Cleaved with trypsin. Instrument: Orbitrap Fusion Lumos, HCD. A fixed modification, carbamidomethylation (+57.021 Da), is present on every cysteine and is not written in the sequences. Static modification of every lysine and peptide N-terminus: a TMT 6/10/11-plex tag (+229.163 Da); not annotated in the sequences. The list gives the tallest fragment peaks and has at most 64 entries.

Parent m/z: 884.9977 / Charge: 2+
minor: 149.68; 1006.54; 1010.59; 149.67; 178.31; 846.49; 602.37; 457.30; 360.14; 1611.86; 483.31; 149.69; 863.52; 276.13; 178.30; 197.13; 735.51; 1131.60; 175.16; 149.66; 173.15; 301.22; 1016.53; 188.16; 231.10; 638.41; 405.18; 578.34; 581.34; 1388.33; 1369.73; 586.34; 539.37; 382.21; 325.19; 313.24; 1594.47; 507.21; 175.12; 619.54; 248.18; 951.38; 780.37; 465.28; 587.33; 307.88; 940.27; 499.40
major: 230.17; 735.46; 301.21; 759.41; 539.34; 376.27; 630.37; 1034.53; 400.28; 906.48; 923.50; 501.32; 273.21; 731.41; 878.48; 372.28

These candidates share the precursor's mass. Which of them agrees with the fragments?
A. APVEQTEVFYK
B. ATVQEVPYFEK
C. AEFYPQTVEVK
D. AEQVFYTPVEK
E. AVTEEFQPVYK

Option E: AVTEEFQPVYK. Matches (b and y ions) = 3 for A, 3 for B, 2 for C, 2 for D and 15 for E.

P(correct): 99%
Peak assignments:
- 197.13: int. PV
- 230.17: cleaved tag
- 231.10: int. TE
- 273.21: a1
- 276.13: int. FQ
- 301.21: b1
- 325.19: int. QPV
- 360.14: int. TEE
- 372.28: a2
- 376.27: y1
- 400.28: b2
- 405.18: int. EFQ
- 483.31: b3-H2O
- 501.32: b3
- 507.21: int. TEEF
- 539.34: y2
- 602.37: a4
- 630.37: b4
- 638.41: y3
- 731.41: a5
- 735.46: y4
- 759.41: b5
- 846.49: y5-NH3
- 863.52: y5
- 878.48: a6
- 906.48: b6
- 1006.54: a7
- 1010.59: y6
- 1016.53: b7-H2O
- 1034.53: b7
- 1131.60: b8
- 1369.73: y9